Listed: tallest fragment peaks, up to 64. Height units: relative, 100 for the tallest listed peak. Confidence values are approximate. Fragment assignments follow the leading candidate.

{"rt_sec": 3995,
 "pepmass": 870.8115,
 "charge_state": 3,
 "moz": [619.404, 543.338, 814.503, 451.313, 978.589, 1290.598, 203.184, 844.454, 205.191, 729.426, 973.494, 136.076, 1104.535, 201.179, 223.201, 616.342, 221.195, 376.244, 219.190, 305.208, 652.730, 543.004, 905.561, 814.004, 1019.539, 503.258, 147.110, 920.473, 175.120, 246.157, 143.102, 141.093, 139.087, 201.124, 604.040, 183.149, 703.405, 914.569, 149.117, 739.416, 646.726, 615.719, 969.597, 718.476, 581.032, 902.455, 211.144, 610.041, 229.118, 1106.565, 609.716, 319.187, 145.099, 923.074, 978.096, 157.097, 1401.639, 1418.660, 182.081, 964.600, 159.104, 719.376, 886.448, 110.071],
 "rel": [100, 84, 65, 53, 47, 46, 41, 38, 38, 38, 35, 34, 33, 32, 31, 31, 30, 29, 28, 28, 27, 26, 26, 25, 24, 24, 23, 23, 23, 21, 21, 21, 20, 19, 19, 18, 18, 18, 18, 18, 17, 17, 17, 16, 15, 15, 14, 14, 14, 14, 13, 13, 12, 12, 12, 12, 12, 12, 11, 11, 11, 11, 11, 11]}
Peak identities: y3 (619.404), y1 (451.313), b1 (376.244), b8 (1019.539), b7 (920.473), y4 (718.476), b7-H2O (902.455), b9 (1106.565)
Top candidate: (+304.21)-ATNQGGSVSGTASLEVEVPAK(+304.21) (confidence 90%)
Formula: C97[13C]14H188N30[15N]2O39 | Monoisotopic mass: 2609.4122 Da | Intensity explained: 17% | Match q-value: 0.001 | Neutral mass: 2609.413 Da | Residues the ladder does not order: T2-S7, G10-E17, P19-A20

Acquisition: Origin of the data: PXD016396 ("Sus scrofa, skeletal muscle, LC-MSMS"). Taxon: Sus scrofa domesticus. Recorded for this sample: run type: fraction series; strain: Duroc x Landrace x Large White crossbred; material: longissimus dorsi skeletal muscle; multiplexed diets: control (1.31% lysine), lysine deficiency (0.83% lysine), lysine rescue, pooled reference; fraction: 12. The digesting enzyme was trypsin. Peptides were fragmented with HCD and the spectra were recorded on Orbitrap Fusion.